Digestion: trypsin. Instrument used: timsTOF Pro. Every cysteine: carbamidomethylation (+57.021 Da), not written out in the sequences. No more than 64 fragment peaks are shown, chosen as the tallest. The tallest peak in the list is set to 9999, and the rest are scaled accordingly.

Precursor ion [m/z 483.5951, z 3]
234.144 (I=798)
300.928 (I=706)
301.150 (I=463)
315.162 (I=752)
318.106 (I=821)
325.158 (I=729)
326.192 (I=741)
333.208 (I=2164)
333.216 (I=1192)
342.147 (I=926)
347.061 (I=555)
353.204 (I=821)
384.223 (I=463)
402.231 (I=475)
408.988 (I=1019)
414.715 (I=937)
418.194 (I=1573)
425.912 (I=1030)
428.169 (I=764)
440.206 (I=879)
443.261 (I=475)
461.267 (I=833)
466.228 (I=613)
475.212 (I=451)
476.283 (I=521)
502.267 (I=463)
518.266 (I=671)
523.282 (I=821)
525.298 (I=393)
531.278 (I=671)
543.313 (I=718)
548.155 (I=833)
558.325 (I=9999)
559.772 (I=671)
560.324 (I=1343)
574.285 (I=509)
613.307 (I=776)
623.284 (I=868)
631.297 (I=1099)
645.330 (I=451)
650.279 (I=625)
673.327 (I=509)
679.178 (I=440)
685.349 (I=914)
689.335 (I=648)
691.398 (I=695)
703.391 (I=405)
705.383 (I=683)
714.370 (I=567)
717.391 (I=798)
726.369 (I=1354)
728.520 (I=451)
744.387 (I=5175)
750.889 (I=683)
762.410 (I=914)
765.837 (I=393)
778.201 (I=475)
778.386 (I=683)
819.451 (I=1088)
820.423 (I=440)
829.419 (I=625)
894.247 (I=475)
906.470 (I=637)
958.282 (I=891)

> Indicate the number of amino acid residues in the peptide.
Residues: 14.

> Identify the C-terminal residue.
The residue is lysine (K).

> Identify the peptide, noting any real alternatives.
IKSDVSGGFPQVSK (prob. 0.99)

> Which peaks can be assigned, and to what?
y2 at 234.144; y3 at 333.216; y4 at 461.267; y5 at 558.325; y6 at 705.383; y6^2 at 353.204; y7 at 762.410; y8 at 819.451; y9 at 906.470; b5 at 543.313; b8 at 744.387; y4-18 at 443.261; b5-18 at 525.298; b8-18 at 726.369; internal-VSGG at 301.150

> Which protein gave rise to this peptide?
Hypothetical lipoprotein (Fjoh_1407, A5FK33), residues 131 to 144.